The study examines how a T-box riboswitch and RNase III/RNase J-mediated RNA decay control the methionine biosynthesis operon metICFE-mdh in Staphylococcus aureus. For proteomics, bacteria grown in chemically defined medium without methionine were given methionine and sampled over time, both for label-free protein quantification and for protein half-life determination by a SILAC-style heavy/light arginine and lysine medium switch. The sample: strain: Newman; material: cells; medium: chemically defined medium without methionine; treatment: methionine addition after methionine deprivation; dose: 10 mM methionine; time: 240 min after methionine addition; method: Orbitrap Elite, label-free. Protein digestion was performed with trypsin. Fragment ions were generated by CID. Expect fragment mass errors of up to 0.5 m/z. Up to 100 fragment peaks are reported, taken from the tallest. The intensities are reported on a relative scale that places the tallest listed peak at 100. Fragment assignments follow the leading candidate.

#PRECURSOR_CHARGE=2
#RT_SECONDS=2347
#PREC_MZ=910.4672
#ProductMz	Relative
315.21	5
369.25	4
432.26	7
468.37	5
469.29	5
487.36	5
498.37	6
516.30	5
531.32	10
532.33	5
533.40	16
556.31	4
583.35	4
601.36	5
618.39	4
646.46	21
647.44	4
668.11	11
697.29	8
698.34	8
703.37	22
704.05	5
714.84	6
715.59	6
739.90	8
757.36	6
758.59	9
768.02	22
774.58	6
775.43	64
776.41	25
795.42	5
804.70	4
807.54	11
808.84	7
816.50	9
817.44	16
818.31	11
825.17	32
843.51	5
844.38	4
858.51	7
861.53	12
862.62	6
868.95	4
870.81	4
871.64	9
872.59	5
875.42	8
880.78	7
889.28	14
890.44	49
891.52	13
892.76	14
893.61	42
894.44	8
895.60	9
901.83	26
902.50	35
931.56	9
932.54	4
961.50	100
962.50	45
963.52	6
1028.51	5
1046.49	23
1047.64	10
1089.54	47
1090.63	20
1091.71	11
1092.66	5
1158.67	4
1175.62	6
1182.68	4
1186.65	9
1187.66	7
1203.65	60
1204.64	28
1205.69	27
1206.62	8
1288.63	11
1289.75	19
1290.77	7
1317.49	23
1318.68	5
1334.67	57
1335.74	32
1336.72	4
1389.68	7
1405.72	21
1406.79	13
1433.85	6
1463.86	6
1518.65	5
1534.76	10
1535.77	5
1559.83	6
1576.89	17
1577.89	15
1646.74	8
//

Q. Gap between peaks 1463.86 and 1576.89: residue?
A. Gap of 113.03 observed, consistent with residue mass 113.08 for leucine or isoleucine (L/I).

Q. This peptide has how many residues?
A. The peptide has 17 residues.

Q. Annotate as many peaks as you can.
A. 531.32 y5, 646.46 y6 +D, 774.58 y7 +K, 861.53 y8 +S, 1205.69 y11 +NET, 1334.67 y12 +E, 668.11 y12^2, 1433.85 y13 +V, 1534.76 y14 +T, 768.02 y14^2, 817.44 y15^2 +V, 858.51 b8, 1046.49 b10 +TS, 1289.75 b12 +KD, 1463.86 b14 +SS, 1576.89 b15 +L, 843.51 y8-H2O, 369.25 b4-H2O, 468.37 b5-H2O, 1028.51 b10-H2O, 1559.83 b15-NH3, 931.56 a9, 901.83 prec-H2O^2, 532.33 y5 isotope, 647.44 y6 isotope, 862.62 y8 isotope, 1047.64 b10 isotope, 1206.62 y11 isotope, 1290.77 b12 isotope, 1335.74 y12 isotope, 1535.77 y14 isotope, 1577.89 b15 isotope

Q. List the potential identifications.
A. SVVTVENETSKDSSLPK 0.99